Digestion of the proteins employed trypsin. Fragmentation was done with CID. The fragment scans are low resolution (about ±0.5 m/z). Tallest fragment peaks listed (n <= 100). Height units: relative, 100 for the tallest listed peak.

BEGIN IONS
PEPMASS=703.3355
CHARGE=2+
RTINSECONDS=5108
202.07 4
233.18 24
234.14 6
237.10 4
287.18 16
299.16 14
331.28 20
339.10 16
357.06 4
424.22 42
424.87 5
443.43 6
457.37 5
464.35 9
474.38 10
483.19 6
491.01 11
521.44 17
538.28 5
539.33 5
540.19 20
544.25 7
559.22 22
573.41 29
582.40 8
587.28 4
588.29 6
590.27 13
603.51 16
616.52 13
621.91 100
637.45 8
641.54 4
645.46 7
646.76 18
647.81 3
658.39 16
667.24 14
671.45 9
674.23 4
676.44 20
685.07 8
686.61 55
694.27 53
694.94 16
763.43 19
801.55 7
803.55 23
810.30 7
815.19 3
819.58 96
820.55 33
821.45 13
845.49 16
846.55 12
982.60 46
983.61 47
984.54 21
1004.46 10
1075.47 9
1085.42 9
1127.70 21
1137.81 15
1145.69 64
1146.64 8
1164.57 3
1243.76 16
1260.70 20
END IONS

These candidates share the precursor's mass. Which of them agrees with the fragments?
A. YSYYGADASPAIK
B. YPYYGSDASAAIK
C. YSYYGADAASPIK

Candidate B: YPYYGSDASAAIK. The b and y ions that match come to 5 for A, 11 for B and 4 for C.

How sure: 0.99
Ions assigned:
- a2, 233.18
- y3, 331.28
- b3, 424.22
- y11^2+, 573.41
- b4, 587.28
- y12^2+, 621.91
- y7-17, 658.39
- prec-18^2+, 694.27
- y9-18, 801.55
- y9, 819.58
- y9 iso1, 820.55
- y10, 982.60
- b9, 1004.46
- b10, 1075.47
- y11, 1145.69